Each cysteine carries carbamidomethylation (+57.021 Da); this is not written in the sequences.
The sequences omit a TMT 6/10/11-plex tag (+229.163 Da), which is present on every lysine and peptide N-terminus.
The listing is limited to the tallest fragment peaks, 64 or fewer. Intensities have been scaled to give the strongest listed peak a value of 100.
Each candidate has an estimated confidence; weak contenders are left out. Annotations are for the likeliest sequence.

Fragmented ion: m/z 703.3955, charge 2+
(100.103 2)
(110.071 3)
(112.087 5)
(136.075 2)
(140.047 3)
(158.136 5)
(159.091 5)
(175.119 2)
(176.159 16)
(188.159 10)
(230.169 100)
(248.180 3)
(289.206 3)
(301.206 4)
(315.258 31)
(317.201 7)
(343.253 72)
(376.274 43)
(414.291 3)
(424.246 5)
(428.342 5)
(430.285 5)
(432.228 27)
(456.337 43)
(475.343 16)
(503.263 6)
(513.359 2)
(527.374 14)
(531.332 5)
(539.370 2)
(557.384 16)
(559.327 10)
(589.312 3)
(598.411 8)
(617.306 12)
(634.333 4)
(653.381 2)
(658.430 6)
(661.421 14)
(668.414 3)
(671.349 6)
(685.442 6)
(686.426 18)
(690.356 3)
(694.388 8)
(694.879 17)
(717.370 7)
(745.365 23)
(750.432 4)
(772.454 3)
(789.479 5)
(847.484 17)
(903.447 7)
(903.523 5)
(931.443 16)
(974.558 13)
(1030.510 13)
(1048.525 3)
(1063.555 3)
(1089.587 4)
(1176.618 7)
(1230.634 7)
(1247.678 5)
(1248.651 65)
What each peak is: 376.274 is y1; 475.343 is y2; 661.421 is y3; 789.479 is y4; 903.523 is y5; 974.558 is y6; 1089.587 is y7; 317.201 is b1; 432.228 is b2; 503.263 is b3; 617.306 is b4; 745.365 is b5; 931.443 is b6; 1030.510 is b7; 772.454 is y4-17; 289.206 is a1; 589.312 is a4; 717.370 is a5; 903.447 is a6; 694.388 is precursor-18^2; 694.879 is precursor-17^2; 159.091 is immonium W; 230.169 is intact tag
Likeliest peptide: SDANQWVK
Confidence: high, 99%
Mods: only the fixed ones | Calculated mass: 1404.7767 Da | Intensity explained: 45% | Bond coverage: 7 of 7 | Protein match: F5/8 type C domain-containing protein (NEMVEDRAFT_v1g105429, A7S5M9) | Observed mass: 1404.776 Da

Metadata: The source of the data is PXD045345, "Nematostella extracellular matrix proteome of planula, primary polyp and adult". The origin of the sample is Nematostella vectensis. Sample conditions: material: decellularized mesoglea (extracellular matrix). Digestion of the proteins employed trypsin. Tandem mass spectra were obtained on Q Exactive.